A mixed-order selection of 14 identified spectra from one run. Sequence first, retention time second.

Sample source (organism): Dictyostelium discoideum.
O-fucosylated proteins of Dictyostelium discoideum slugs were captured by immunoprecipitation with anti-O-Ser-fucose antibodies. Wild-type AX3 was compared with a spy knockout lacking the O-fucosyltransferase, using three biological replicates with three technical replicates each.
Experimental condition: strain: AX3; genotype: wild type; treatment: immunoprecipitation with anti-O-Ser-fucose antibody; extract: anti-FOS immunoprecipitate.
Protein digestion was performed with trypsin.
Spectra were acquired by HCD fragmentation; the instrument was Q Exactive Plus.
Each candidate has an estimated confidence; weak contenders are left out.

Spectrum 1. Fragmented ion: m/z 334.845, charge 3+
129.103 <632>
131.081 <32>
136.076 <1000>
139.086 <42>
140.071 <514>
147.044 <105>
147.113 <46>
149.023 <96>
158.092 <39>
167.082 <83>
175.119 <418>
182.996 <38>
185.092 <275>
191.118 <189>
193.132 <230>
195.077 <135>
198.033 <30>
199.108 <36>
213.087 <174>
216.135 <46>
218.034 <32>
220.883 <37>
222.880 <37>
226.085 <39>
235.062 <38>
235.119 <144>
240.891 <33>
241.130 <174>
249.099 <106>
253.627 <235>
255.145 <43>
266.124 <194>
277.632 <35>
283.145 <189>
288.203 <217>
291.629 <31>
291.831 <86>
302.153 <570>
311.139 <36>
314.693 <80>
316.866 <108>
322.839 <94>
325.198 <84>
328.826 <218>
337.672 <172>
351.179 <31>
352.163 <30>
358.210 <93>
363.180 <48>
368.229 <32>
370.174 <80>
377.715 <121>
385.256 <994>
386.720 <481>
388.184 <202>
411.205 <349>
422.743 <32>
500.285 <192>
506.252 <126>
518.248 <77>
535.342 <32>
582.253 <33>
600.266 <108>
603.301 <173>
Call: ETGSKDPLR (99%)
Explained peaks: 158.092 = y1-NH3 | 175.119 = y1 | 193.132 = y3^2+ | 213.087 = b2-H2O | 288.203 = y2 | 291.831 = y8^3+ | 314.693 = y5^2+ | 358.210 = y6^2+ | 368.229 = y3-NH3 | 377.715 = y7-H2O^2+ | 385.256 = y3 | 386.720 = y7^2+ | 388.184 = GSKD internal | 500.285 = y4 | 600.266 = b6-H2O
tR = 12.1 min

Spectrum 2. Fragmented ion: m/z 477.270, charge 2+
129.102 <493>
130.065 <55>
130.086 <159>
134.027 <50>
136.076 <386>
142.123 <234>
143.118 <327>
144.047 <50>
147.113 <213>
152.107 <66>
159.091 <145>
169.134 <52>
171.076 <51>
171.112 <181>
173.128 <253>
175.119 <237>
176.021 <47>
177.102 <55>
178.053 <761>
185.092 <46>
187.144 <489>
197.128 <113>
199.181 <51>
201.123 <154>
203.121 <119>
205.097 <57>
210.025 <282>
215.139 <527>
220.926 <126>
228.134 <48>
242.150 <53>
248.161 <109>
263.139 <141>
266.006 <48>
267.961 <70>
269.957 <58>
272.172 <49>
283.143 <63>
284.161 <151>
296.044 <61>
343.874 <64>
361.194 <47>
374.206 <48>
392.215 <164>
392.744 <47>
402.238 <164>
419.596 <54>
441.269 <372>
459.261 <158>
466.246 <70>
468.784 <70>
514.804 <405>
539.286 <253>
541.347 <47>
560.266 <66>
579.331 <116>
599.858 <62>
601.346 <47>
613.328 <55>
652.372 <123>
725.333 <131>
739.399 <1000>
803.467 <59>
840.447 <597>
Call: ITSLFGSTK (99%)
Explained peaks: 129.102 = y1-H2O | 130.086 = y1-NH3 | 147.113 = y1 | 187.144 = a2 | 197.128 = b2-H2O | 215.139 = b2 | 248.161 = y2 | 284.161 = b3-H2O | 361.194 = y7-H2O^2+ | 374.206 = y4-H2O | 392.215 = y4 | 539.286 = y5 | 652.372 = y6 | 739.399 = y7 | 840.447 = y8
tR = 29.8 min

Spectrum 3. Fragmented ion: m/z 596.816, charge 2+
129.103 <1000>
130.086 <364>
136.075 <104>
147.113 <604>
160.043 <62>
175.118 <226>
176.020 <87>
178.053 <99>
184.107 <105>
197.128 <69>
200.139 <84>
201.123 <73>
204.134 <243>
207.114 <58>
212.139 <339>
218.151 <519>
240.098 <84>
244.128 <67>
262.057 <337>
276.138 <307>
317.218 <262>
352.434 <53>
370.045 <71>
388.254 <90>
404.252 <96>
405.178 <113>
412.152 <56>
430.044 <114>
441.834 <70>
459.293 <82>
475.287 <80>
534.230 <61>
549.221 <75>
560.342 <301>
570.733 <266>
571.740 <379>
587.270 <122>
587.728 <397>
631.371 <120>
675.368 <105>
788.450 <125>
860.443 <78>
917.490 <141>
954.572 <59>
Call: M(+15.99)KEIAEASLGK (99%)
Explained peaks: 129.103 = y1-H2O | 130.086 = y1-NH3 | 147.113 = y1 | 204.134 = y2 | 212.139 = b2-CH4SO | 276.138 = b2 | 317.218 = y3 | 404.252 = y4 | 405.178 = b3 | 475.287 = y5 | 675.368 = y7 | 788.450 = y8 | 917.490 = y9
tR = 19.3 min

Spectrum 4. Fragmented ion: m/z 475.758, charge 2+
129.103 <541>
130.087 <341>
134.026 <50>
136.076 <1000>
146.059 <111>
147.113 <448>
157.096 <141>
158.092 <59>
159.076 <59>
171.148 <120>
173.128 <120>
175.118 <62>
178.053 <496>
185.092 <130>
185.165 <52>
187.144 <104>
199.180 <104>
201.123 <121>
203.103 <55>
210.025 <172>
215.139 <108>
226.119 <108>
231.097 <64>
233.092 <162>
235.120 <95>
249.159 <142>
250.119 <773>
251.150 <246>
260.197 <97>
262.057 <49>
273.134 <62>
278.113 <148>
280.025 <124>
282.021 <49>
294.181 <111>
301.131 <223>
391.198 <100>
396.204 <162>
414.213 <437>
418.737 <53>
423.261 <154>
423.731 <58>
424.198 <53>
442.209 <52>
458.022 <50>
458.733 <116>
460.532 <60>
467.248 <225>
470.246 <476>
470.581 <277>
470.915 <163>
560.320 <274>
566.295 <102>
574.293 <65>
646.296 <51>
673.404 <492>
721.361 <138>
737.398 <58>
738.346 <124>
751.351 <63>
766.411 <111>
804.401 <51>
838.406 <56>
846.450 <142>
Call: NYLHYIK (99%)
Explained peaks: 129.103 = y1-H2O | 130.087 = y1-NH3 | 136.076 = imm Y | 147.113 = y1 | 250.119 = a2 | 260.197 = y2 | 278.113 = b2 | 391.198 = b3 | 414.213 = YLH internal | 418.737 = y6^2+ | 423.261 = y3 | 467.248 = precursor-NH3^2+ | 560.320 = y4 | 673.404 = y5 | 804.401 = b6
tR = 23.9 min

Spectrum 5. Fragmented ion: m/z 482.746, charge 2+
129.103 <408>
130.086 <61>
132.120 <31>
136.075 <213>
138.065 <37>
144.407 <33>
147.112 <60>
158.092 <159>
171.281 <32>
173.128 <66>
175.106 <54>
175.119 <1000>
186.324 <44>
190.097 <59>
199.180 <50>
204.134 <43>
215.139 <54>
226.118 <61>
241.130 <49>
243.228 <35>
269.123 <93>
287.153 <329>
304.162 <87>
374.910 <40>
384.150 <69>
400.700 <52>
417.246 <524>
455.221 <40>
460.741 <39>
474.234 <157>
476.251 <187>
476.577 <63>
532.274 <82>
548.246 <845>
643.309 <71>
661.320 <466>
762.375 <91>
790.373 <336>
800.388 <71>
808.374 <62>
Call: FREDLER (99%)
Explained peaks: 158.092 = y1-NH3 | 175.119 = y1 | 287.153 = b2-NH3 | 304.162 = y2 | 400.700 = y6-NH3^2+ | 417.246 = y3 | 474.234 = precursor-NH3^2+ | 532.274 = y4 | 548.246 = b4 | 762.375 = a6 | 790.373 = b6 | 800.388 = y6-NH3
tR = 18.2 min

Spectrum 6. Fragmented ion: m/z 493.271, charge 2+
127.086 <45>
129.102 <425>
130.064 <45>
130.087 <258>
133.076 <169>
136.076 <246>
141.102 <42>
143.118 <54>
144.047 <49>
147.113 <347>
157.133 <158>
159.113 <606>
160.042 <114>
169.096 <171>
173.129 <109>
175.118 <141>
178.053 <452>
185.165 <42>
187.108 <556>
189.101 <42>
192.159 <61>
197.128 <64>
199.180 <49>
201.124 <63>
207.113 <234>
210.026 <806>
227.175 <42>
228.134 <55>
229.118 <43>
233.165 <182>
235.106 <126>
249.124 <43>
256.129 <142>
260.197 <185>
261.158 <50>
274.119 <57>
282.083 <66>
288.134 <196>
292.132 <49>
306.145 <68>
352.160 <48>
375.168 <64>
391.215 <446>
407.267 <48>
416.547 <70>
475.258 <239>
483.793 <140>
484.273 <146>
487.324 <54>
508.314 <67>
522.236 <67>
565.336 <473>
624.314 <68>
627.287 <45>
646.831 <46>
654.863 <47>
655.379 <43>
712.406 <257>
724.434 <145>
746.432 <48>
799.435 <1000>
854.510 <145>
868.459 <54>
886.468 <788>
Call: VSSFGTFIK (99%)
Explained peaks: 129.102 = y1-H2O | 130.087 = y1-NH3 | 147.113 = y1 | 159.113 = a2 | 169.096 = b2-H2O | 187.108 = b2 | 207.113 = SF-CO internal | 233.165 = FI-CO internal | 235.106 = SF internal | 249.124 = TF internal | 256.129 = b3-H2O | 260.197 = y2 | 261.158 = FI internal | 274.119 = SFG-H2O internal | 288.134 = FGT-H2O internal | 292.132 = SFG internal | 306.145 = FGT internal | 391.215 = y7-H2O^2+ | 407.267 = y3 | 508.314 = y4 | 565.336 = y5 | 712.406 = y6 | 799.435 = y7 | 868.459 = y8-H2O | 886.468 = y8
tR = 33.7 min

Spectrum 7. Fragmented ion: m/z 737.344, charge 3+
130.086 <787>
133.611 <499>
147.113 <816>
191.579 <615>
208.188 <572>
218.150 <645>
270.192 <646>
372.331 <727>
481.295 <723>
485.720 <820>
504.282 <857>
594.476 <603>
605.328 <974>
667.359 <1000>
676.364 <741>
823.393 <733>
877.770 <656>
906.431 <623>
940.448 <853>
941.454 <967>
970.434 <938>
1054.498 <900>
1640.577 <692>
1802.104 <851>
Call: RLPNADGTDNSVM(+15.99)M(+15.99)ATSQAAK (99%)
Explained peaks: 130.086 = y1-NH3 | 147.113 = y1 | 218.150 = y2 | 270.192 = b2 | 481.295 = b4 | 485.720 = y9^2+ | 504.282 = y5 | 605.328 = y6 | 667.359 = b6 | 676.364 = y7 | 823.393 = y8 | 906.431 = y9-CH4SO | 940.448 = b9 | 941.454 = b9 isotope | 970.434 = y9 | 1054.498 = b10
tR = 23.4 min

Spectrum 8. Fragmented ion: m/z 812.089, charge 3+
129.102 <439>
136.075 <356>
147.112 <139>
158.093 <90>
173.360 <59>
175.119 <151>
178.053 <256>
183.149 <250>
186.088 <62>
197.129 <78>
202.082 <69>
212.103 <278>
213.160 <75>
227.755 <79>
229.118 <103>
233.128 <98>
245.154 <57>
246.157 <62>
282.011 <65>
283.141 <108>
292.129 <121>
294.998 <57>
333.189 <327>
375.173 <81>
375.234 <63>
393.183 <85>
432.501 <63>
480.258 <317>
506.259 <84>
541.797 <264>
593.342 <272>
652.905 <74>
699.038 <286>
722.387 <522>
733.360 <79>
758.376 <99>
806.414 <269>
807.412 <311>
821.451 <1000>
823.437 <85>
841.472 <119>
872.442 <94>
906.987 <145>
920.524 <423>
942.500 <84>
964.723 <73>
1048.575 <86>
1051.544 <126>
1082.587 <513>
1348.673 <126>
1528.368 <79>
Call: LVKEEGGPYIDANQVVELFSAR (99%)
Explained peaks: 136.075 = imm Y | 158.093 = y1-NH3 | 175.119 = y1 | 186.088 = AN internal | 212.103 = GGP internal | 213.160 = b2 | 229.118 = ID internal | 246.157 = y2 | 333.189 = y3 | 480.258 = y4 | 593.342 = y5 | 722.387 = y6 | 806.414 = precursor-NH3^3+ | 807.412 = b15^2+ | 821.451 = y7 | 920.524 = y8 | 1048.575 = y9 | 1051.544 = b19^2+ | 1348.673 = y12
tR = 49.1 min

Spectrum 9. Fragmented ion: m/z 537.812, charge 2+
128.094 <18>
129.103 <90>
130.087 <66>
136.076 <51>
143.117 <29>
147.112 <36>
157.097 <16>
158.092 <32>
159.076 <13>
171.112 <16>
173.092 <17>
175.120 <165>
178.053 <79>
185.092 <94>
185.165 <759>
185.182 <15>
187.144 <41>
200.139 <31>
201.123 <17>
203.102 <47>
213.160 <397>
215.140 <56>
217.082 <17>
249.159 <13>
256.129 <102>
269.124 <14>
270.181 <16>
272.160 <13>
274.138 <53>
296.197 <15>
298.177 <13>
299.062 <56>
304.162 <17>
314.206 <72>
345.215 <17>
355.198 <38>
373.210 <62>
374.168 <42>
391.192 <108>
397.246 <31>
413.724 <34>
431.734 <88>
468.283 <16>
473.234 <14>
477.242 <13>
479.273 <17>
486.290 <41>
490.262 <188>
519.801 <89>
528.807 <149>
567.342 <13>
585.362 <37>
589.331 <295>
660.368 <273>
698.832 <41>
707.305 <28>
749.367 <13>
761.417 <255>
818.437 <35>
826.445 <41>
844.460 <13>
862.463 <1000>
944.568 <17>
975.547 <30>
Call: VITTAVVSER (99%)
Explained peaks: 143.117 = AV-CO internal | 158.092 = y1-NH3 | 171.112 = AV internal | 173.092 = TA internal | 175.120 = y1 | 185.092 = TT-H2O internal | 185.165 = a2 | 187.144 = IT-CO internal | 203.102 = TT internal | 213.160 = b2 | 215.140 = IT internal | 217.082 = SE internal | 256.129 = TTA-H2O internal | 270.181 = AVV internal | 272.160 = TAV internal | 274.138 = TTA internal | 296.197 = b3-H2O | 304.162 = y2 | 314.206 = b3 | 373.210 = TTAV internal | 374.168 = y3-NH3 | 391.192 = y3 | 397.246 = b4-H2O | 431.734 = y8^2+ | 468.283 = b5-H2O | 473.234 = y4-NH3 | 479.273 = y9-H2O^2+ | 486.290 = b5 | 490.262 = y4 | 528.807 = precursor-H2O^2+ | 585.362 = b6 | 589.331 = y5 | 660.368 = y6 | 761.417 = y7 | 844.460 = y8-H2O | 862.463 = y8 | 975.547 = y9
tR = 24.4 min

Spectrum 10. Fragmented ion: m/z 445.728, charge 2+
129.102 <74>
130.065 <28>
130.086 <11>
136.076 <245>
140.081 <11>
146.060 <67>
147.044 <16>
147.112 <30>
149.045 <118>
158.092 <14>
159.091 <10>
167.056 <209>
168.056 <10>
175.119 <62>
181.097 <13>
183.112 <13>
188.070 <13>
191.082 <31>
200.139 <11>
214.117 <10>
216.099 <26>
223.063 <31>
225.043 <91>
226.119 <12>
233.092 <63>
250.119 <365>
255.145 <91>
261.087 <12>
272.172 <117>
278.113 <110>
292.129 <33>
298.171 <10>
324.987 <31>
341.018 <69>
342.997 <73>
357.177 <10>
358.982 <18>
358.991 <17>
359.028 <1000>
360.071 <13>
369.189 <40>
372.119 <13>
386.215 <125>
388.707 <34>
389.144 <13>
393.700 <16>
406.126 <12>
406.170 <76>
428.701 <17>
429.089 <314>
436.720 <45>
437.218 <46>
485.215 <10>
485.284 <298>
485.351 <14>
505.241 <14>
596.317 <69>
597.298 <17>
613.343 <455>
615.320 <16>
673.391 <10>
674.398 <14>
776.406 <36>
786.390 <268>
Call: NYQVNPR (99%)
Explained peaks: 136.076 = imm Y | 158.092 = y1-NH3 | 175.119 = y1 | 214.117 = VN internal | 250.119 = a2 | 255.145 = y2-NH3 | 261.087 = b2-NH3 | 272.172 = y2 | 278.113 = b2 | 292.129 = YQ internal | 369.189 = y3-NH3 | 386.215 = y3 | 388.707 = y6^2+ | 389.144 = b3-NH3 | 406.170 = b3 | 436.720 = precursor-H2O^2+ | 437.218 = precursor-NH3^2+ | 485.284 = y4 | 505.241 = b4 | 596.317 = y5-NH3 | 613.343 = y5 | 776.406 = y6
tR = 15.8 min

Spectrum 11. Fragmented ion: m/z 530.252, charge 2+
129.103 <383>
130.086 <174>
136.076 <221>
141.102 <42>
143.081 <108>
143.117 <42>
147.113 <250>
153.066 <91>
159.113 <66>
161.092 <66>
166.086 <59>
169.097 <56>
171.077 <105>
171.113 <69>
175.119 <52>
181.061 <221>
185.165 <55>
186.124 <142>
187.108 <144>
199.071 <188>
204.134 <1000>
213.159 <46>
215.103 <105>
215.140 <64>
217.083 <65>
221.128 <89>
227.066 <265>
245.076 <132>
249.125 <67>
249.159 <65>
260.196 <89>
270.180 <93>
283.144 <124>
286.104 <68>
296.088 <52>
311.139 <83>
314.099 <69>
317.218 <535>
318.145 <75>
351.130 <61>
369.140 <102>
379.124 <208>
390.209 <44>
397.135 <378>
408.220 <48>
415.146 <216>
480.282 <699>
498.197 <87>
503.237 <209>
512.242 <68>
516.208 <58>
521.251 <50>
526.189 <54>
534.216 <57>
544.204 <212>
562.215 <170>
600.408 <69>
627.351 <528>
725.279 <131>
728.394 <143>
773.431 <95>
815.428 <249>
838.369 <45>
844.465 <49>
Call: EDSTFYLGK (99%)
Explained peaks: 129.103 = y1-H2O | 130.086 = y1-NH3 | 136.076 = imm Y | 143.117 = LG-CO internal | 147.113 = y1 | 171.113 = LG internal | 186.124 = y2-H2O | 187.108 = y2-NH3 | 204.134 = y2 | 217.083 = a2 | 221.128 = TF-CO internal | 227.066 = b2-H2O | 245.076 = b2 | 249.125 = TF internal | 283.144 = FY-CO internal | 311.139 = FY internal | 314.099 = b3-H2O | 317.218 = y3 | 408.220 = y7^2+ | 415.146 = b4-H2O | 480.282 = y4 | 521.251 = precursor-H2O^2+ | 562.215 = b5-H2O | 627.351 = y5 | 725.279 = b6-H2O | 728.394 = y6 | 815.428 = y7 | 838.369 = b7-H2O
tR = 29.4 min

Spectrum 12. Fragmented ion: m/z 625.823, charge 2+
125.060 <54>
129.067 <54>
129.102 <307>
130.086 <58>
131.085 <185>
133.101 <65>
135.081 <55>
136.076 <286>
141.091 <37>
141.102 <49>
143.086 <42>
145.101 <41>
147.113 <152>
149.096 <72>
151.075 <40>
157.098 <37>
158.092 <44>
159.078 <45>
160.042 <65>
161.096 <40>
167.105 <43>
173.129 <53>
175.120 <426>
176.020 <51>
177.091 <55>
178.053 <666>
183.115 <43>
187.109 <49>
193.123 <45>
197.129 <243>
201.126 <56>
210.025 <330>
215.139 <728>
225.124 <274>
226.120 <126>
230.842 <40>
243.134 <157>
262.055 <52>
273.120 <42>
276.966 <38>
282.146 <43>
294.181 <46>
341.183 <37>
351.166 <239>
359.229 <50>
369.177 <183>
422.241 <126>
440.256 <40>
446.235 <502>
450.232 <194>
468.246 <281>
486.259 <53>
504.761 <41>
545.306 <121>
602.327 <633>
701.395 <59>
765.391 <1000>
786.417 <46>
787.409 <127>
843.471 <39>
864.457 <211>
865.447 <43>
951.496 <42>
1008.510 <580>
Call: EIGSVYGVGVDR (99%)
Explained peaks: 129.102 = GV-CO internal | 136.076 = imm Y | 157.098 = GV internal | 158.092 = y1-NH3 | 175.120 = y1 | 187.109 = SV internal | 215.139 = a2 | 225.124 = b2-H2O | 243.134 = b2 | 273.120 = y2-NH3 | 282.146 = b3-H2O | 369.177 = b4-H2O | 446.235 = y4 | 468.246 = b5-H2O | 486.259 = b5 | 504.761 = y10^2+ | 545.306 = y5 | 602.327 = y6 | 765.391 = y7 | 787.409 = b8-H2O | 864.457 = y8 | 951.496 = y9 | 1008.510 = y10
tR = 31.0 min

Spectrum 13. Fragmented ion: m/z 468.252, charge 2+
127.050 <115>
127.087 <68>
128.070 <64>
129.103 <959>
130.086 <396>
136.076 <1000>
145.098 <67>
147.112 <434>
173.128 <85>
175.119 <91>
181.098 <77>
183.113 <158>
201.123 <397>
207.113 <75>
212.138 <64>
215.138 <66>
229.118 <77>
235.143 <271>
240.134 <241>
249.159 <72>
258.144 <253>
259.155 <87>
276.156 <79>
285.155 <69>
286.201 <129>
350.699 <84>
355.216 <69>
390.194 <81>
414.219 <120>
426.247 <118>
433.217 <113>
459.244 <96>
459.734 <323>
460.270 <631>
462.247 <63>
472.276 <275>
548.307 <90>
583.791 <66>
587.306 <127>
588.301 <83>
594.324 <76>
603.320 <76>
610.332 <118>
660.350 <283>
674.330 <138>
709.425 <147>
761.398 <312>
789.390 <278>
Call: RFELGGEK (95%)
Explained peaks: 129.103 = y1-H2O | 130.086 = y1-NH3 | 147.112 = y1 | 258.144 = y2-H2O | 276.156 = y2 | 390.194 = y4 | 433.217 = b3 | 459.244 = precursor-H2O^2+ | 459.734 = precursor-NH3^2+ | 603.320 = b5 | 660.350 = b6 | 789.390 = b7
tR = 19.3 min

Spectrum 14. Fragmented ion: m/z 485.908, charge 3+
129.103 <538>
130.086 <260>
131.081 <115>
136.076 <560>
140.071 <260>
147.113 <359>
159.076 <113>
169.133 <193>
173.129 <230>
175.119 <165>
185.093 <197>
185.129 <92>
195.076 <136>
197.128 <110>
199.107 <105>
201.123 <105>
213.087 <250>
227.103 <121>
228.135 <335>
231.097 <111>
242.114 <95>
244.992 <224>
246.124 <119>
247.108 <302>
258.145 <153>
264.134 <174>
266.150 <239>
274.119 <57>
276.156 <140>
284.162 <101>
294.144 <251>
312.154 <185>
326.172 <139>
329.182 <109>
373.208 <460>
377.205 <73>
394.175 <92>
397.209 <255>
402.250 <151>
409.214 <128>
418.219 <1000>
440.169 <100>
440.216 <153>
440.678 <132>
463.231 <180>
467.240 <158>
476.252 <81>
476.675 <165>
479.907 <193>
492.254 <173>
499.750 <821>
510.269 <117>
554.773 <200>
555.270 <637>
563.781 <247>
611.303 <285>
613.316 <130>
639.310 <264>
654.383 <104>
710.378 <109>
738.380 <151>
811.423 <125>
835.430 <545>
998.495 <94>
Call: ETVQYPVEHPEK (99%)
Explained peaks: 129.103 = y1-H2O | 130.086 = y1-NH3 | 136.076 = imm Y | 147.113 = y1 | 169.133 = PV-CO internal | 173.129 = TV-CO internal | 197.128 = PV internal | 199.107 = PE-CO internal | 201.123 = TV internal | 213.087 = b2-H2O | 227.103 = PE internal | 228.135 = VQ internal | 231.097 = b2 | 258.145 = y2-H2O | 276.156 = y2 | 312.154 = b3-H2O | 326.172 = PVE internal | 329.182 = TVQ internal | 373.208 = y3 | 409.214 = y7-H2O^2+ | 418.219 = y7^2+ | 440.216 = b4-H2O | 463.231 = PVEH internal | 479.907 = precursor-H2O^3+ | 492.254 = y4-H2O | 499.750 = y8^2+ | 510.269 = y4 | 554.773 = y9-H2O^2+ | 555.270 = y9-NH3^2+ | 563.781 = y9^2+ | 613.316 = y10^2+ | 639.310 = y5 | 738.380 = y6 | 835.430 = y7 | 998.495 = y8
tR = 20.6 min